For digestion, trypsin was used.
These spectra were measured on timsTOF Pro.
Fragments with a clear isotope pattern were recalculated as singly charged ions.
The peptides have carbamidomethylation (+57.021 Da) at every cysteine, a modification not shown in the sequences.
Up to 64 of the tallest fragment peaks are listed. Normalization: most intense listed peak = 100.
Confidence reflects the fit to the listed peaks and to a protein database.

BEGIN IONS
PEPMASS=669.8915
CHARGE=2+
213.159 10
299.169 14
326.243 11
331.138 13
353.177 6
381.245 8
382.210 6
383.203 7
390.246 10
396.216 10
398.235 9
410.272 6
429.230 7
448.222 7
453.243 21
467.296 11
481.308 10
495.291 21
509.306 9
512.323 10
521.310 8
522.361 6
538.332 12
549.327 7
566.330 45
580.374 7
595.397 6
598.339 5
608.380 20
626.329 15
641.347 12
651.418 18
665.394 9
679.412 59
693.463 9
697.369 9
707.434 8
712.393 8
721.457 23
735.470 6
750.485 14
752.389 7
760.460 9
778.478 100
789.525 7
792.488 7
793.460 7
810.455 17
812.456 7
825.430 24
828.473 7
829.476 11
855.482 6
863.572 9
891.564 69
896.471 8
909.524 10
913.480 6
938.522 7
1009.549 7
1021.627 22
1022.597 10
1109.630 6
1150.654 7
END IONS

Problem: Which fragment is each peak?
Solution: b2 213.159, y3-18 299.169, b3 326.243, y4 448.222, b7 608.380, a8 693.463, b8 721.457, a9 750.485, b9-18 760.460, b9 778.478, y8 828.473, a10 863.572, b10 891.564, b11 1022.597, b12 1150.654

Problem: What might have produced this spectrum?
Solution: LVLAGGPLGIMQAV [99%]